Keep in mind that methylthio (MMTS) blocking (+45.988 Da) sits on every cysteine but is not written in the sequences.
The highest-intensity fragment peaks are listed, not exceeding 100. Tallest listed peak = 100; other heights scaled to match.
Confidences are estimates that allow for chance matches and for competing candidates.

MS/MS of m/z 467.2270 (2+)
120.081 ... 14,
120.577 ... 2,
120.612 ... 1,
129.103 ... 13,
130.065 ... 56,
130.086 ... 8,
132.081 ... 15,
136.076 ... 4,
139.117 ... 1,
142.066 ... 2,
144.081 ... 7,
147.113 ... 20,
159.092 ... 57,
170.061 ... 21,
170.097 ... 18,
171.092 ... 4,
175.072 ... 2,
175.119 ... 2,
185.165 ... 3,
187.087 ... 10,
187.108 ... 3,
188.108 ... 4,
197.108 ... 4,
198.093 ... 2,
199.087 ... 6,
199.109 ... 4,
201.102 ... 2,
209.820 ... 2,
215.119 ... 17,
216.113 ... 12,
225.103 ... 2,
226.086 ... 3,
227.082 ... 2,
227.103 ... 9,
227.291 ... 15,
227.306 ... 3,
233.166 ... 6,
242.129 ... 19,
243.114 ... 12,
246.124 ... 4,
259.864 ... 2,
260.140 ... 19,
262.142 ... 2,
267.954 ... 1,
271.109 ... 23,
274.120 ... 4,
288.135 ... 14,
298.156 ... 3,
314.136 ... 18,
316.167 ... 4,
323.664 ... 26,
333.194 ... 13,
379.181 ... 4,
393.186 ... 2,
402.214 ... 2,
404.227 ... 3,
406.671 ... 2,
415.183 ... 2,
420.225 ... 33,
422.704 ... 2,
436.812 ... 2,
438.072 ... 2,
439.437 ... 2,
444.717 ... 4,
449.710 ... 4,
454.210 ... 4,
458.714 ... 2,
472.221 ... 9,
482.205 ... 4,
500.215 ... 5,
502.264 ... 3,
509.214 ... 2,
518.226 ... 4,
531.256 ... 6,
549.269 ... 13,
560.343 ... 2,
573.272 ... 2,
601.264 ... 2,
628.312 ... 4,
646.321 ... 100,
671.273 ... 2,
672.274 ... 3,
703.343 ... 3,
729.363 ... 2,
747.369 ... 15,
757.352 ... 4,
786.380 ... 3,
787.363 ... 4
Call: WTPESWK
Reliability: 0.99
Modified residues: none | Molecular formula: C45H60N10O12 | Calculated monoisotopic mass: 932.4392 Da | Error: +0.2 ppm | Bonds covered: 6 of 6 | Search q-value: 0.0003
Annotation: y1-H2O 129.10; y1-NH3 130.09; y1 147.11; imm. W 159.09; TP internal 199.11; PE internal 227.10; SW-CO internal 246.12; a2 260.14; SW internal 274.12; b2 288.14; PES internal 314.14; y2-NH3 316.17; y5++ 323.66; y2 333.19; y3-H2O 402.21; TPES internal 415.18; y3 420.23; precursor-NH3++ 458.71; PESW internal 500.22; y4-H2O 531.26; y4 549.27; a5 573.27; b5 601.26; y5-H2O 628.31; y5 646.32; y6-H2O 729.36; y6 747.37

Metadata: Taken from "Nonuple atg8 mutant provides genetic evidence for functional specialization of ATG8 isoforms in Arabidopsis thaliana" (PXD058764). Organism(s): Arabidopsis thaliana. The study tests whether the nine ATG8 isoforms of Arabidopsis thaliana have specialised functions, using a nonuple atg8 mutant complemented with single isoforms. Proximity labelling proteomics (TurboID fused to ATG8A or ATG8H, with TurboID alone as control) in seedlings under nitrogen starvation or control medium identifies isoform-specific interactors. The sample: strain: Col-0; material: seedlings, 7-day-old; extract: streptavidin pull-down of biotinylated proteins, on-bead trypsin digest. The digestion used trypsin. MS2 spectra: HCD, acquired on Orbitrap Exploris 480.